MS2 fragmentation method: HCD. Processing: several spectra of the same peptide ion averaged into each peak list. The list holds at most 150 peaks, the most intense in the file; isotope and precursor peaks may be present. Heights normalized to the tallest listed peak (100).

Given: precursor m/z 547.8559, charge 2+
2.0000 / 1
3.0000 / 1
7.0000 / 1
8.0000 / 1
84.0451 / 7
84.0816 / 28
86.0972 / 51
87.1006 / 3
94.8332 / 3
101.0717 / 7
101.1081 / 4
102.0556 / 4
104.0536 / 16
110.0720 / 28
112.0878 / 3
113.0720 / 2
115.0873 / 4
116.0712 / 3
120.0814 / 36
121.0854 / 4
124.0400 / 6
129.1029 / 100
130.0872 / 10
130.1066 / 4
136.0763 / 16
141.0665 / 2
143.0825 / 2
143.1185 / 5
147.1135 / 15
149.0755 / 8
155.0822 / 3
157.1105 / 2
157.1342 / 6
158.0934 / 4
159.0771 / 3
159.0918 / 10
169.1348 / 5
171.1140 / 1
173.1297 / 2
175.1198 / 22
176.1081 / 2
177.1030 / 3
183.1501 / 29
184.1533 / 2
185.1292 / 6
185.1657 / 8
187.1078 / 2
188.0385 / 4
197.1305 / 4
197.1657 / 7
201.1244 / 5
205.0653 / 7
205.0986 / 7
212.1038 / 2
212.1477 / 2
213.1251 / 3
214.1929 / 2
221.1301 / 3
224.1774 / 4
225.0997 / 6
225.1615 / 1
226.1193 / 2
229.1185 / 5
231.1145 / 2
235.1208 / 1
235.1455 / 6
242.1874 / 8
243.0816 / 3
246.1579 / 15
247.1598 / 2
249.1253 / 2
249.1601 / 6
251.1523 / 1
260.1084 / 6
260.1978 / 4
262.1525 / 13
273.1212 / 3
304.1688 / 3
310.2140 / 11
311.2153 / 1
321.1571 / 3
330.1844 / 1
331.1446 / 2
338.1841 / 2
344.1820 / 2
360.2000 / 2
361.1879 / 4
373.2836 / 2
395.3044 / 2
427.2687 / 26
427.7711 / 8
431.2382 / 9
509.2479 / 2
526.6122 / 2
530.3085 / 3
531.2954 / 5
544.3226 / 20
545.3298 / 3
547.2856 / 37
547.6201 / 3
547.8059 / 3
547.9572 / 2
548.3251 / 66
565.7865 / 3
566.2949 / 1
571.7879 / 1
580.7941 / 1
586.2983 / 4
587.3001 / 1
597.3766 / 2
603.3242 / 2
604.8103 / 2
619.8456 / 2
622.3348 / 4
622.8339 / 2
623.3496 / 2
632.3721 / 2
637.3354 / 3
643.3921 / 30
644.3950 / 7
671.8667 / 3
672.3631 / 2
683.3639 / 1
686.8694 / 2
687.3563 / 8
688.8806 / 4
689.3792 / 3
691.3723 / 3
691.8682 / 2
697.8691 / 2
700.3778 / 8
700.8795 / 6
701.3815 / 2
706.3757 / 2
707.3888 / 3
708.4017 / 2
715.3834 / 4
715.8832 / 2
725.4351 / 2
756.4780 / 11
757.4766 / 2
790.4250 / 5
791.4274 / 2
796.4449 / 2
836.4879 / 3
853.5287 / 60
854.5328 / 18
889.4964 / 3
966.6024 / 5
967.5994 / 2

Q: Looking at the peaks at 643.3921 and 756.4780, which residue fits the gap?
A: The residue mass of leucine or isoleucine (L/I) is 113.0841, which matches the gap of 113.0859.

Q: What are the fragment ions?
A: 84.0816 imm K-17 | 86.0972 imm L/I | 87.1006 imm L/I 13C | 101.1081 a1 | 112.0878 imm R-17 | 157.1105 y1-18 | 158.0934 y1-17 | 175.1198 y1 | 214.1929 a2 | 224.1774 b2-18 | 225.1615 b2-17 | 242.1874 b2 | 246.1579 y2 | 247.1598 y2 13C | 310.2140 internal PLV | 311.2153 internal PLV 13C | 360.2000 y3 | 427.2687 y8(2+) | 427.7711 y8(2+) 13C | 431.2382 y4 | 544.3226 y5 | 545.3298 y5 13C | 643.3921 y6 | 644.3950 y6 13C | 756.4780 y7 | 757.4766 y7 13C | 853.5287 y8 | 854.5328 y8 13C

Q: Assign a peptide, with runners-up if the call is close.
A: KIPLVIANAR
Match confidence: confident, 99%
Could also be: none

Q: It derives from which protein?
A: 3-deoxy-D-manno-octulosonic acid transferase (waaA, P0AC75), residues 145 to 154.

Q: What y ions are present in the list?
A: y1, y2, y3, y4, y5, y6, y7 and y8.

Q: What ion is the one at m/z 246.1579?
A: m/z 246.1579 is assigned as y2, that is, the last 2 residues (AR), charge 1+.

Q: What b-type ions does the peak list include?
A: b2.